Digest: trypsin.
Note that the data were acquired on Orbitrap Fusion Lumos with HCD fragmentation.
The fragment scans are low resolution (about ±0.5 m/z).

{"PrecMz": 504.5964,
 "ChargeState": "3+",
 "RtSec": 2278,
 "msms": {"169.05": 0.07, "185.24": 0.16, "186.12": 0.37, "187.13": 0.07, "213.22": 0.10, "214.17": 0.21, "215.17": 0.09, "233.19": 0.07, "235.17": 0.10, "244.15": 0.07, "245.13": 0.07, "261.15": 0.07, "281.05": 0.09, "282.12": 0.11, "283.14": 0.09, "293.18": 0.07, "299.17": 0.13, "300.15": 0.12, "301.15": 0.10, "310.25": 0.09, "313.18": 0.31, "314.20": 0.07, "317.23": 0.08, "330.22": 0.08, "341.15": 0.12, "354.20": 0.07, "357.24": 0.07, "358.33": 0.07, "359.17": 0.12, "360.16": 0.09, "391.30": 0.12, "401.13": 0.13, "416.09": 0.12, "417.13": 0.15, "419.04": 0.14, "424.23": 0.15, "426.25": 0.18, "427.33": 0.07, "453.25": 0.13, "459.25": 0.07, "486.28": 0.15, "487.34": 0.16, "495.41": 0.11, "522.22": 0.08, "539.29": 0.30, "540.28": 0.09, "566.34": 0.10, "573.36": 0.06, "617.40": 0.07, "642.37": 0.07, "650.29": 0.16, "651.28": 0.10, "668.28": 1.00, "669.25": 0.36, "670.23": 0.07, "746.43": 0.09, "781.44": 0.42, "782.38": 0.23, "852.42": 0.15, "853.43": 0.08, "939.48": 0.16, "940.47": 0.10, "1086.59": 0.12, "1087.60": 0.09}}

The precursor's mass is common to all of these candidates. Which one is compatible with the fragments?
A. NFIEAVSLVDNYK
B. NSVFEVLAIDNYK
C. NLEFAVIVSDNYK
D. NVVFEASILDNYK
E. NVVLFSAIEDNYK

E, peptide NVVLFSAIEDNYK. Series b and y, matched ions: 3 for A, 5 for B, 6 for C, 8 for D and 14 for E.

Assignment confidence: 99%
Peak annotations: y2+ = 310.25, y3+ = 424.23, y4+ = 539.29, y5+ = 668.28, y6+ = 781.44, y6++ = 391.30, y7+ = 852.42, y8+ = 939.48, y9+ = 1086.59, b2+ = 214.17, b3+ = 313.18, b4+ = 426.25, b5+ = 573.36, b9++ = 487.34, y2-NH3+ = 293.18, y4-NH3+ = 522.22, b6-H2O+ = 642.37, b7-H2O++ = 357.24, a2+ = 186.12, y5-H2O+ or y11++ = 650.29, b4+ M+1 = 427.33, y4+ M+1 = 540.28, y5+ M+1 = 669.25, y6+ M+1 = 782.38, y7+ M+1 = 853.43, y8+ M+1 = 940.47, y9+ M+1 = 1087.60